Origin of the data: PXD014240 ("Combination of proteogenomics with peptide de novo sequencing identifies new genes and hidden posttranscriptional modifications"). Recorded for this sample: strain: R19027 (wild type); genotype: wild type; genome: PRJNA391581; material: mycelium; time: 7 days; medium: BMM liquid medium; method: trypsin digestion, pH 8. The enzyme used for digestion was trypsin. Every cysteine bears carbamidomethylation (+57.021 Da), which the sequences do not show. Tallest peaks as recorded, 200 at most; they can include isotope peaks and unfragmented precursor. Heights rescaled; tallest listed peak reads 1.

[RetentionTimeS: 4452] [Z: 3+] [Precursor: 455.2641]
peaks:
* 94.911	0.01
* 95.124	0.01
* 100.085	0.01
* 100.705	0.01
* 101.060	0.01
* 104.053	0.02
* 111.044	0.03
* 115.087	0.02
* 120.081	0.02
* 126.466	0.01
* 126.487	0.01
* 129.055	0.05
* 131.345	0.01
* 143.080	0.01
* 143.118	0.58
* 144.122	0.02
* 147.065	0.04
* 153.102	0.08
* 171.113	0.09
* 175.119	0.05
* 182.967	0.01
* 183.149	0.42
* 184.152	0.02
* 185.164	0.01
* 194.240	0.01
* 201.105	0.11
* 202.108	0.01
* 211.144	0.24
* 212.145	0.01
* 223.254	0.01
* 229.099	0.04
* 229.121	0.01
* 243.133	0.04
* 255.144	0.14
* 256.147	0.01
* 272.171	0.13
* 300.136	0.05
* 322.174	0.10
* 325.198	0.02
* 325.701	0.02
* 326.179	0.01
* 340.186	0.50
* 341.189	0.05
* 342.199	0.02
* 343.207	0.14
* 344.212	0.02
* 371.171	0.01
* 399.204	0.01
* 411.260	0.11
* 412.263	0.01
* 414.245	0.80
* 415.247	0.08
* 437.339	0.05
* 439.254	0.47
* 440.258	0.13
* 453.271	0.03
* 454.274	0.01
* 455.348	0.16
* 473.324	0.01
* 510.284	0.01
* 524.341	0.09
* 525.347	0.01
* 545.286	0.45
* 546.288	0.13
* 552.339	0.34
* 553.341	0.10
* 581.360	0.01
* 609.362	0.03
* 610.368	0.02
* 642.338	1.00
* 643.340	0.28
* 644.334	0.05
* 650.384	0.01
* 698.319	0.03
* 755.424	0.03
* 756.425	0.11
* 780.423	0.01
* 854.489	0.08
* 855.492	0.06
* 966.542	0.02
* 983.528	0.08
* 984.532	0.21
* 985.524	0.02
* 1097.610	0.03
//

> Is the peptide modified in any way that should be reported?
No, nothing to report.

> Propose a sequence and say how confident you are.
- GIPIEVLPMAAPR, secure

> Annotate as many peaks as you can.
642.338 = y6 | 414.245 = y4 | 143.118 = a2 | 340.186 = internal PIE | 439.254 = internal PIEV | 545.286 = y5 | 183.149 = internal IP-CO | 552.339 = internal PIEVL | 643.340 = y6 M+1 | 211.144 = internal IP | 343.207 = y3 | 255.144 = y2-NH3 | 546.288 = y5 M+1 | 440.258 = internal PIEV M+1 | 272.171 = y2 | 201.105 = internal PM-CO | 553.341 = internal PIEVL M+1 | 322.174 = internal PIE-H2O | 171.113 = b2 | 415.247 = y4 M+1 | 854.489 = y8 | 983.528 = y9 | 153.102 = b2-H2O | 855.492 = y8 M+1 | 175.119 = y1 | 341.189 = internal PIE M+1 | 300.136 = internal PMA | 243.133 = internal IE | 229.099 = internal PM | 609.362 = b6 | 755.424 = y7 | 453.271 = internal IPIE | 115.087 = internal AA-CO | 342.199 = internal IEV | 104.053 = immonium M | 344.212 = y3 M+1 | 144.122 = a2 M+1 | 325.198 = y3-H2O | 610.368 = b6 M+1 | 184.152 = internal IP-CO M+1 | 371.171 = internal PMAA | 326.179 = y3-NH3 | 454.274 = internal IPIE M+1 | 143.080 = internal AA | 212.145 = internal IP M+1 | 202.108 = internal PM-CO M+1 | 256.147 = y2-NH3 M+1

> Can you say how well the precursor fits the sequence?
The expected m/z is 455.2637, making the error +0.8 ppm.

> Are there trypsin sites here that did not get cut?
No, none.

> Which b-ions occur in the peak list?
b2 and b6.

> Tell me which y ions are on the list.
y1, y2, y3, y4, y5, y6, y7, y8 and y9.